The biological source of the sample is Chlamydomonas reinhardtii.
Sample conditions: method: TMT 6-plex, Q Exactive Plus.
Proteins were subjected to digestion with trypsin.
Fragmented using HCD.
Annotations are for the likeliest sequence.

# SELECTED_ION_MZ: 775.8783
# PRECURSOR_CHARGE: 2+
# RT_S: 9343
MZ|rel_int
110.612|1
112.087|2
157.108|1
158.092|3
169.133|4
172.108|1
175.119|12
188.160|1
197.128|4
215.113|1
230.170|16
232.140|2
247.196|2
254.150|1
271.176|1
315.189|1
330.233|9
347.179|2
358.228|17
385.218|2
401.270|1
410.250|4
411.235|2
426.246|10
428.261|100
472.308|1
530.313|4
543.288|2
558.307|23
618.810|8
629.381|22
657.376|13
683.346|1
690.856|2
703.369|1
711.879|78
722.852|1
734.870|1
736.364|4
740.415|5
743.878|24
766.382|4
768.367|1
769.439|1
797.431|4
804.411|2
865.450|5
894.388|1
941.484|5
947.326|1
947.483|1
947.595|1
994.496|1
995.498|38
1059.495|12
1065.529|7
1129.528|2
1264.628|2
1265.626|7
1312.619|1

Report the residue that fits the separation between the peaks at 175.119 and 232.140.
A gap of 57.021 fits glycine (G), residue mass 57.021.

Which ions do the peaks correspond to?
112.087: imm(R-NH3); 157.108: y1-H2O; 158.092: y1-NH3; 175.119: y1; 215.113: y2-NH3; 230.170: intact tag; 232.140: y2; 254.150: int PVG; 330.233: a1; 358.228: b1; 401.270: a2; 410.250: y4-H2O; 411.235: y4-NH3; 428.261: y4; 530.313: a3; 543.288: y5; 558.307: b3; 629.381: a4; 657.376: b4; 683.346: y7-CH4SO; 740.415: b5-CH4SO; 743.878: parent-CH4SO 2+; 797.431: b6-CH4SO; 804.411: b5; 894.388: y8; 1059.495: b8-CH4SO; 1129.528: y11-CH4SO

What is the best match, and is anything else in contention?
1. (tmt)-QAEVM(ox)GM(ox)DPVGR (confidence 99%)

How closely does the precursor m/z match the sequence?
Referenced to the computed m/z of 775.8789, the error is -0.7 ppm.

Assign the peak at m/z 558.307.
The ion observed at m/z 558.307 is b3. It represents the first 3 residues (QAE), charge 1+.